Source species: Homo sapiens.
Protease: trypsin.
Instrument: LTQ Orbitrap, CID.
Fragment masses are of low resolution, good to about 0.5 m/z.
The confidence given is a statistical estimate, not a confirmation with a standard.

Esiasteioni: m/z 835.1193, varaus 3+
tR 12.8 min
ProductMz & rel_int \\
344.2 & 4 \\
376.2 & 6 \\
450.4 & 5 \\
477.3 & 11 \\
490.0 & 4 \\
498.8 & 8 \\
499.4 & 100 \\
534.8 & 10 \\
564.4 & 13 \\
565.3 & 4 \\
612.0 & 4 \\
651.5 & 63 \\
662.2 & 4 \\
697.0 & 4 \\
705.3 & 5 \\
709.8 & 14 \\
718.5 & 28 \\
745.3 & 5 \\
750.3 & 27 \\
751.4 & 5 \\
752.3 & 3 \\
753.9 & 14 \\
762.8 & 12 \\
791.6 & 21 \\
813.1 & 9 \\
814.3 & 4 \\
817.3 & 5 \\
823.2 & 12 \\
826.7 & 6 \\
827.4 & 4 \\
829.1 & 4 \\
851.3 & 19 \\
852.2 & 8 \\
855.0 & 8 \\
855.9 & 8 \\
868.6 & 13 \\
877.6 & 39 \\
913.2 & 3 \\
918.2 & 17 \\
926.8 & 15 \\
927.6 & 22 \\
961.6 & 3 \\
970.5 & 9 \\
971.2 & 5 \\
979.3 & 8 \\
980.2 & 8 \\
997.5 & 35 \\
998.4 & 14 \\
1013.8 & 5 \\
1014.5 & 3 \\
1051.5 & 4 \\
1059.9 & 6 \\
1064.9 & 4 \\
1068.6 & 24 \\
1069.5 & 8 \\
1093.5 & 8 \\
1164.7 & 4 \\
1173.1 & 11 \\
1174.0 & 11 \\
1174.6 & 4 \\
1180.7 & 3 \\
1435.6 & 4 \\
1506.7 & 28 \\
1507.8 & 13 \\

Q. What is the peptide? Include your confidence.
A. (tmt)-RPVSGVGDAPGTSNGATVSSTK(tmt)
Confidence in the match: 0.99
Next best: none in contention

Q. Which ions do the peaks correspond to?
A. 376.2 is y1 | 477.3 is y2 | 499.4 is b8++ | 534.8 is b9++ | 564.4 is y3 | 612.0 is b11++ | 651.5 is y4 | 697.0 is b13-H2O++ | 718.5 is y13++ | 750.3 is y5 | 751.4 is y5 13C | 753.9 is y14++ or b14-H2O++ | 762.8 is b14++ | 791.6 is b15++ | 851.3 is y6 | 852.2 is y6 13C | 868.6 is b17-H2O++ | 877.6 is b17++ | 918.2 is y18++ or b18-H2O++ | 926.8 is b18++ | 970.5 is b19++ | 979.3 is y8 | 997.5 is b8 | 998.4 is b8 13C | 1013.8 is b20++ | 1068.6 is b9 | 1069.5 is b9 13C | 1093.5 is y9 | 1180.7 is y10 | 1435.6 is y13 | 1506.7 is y14 | 1507.8 is y14 13C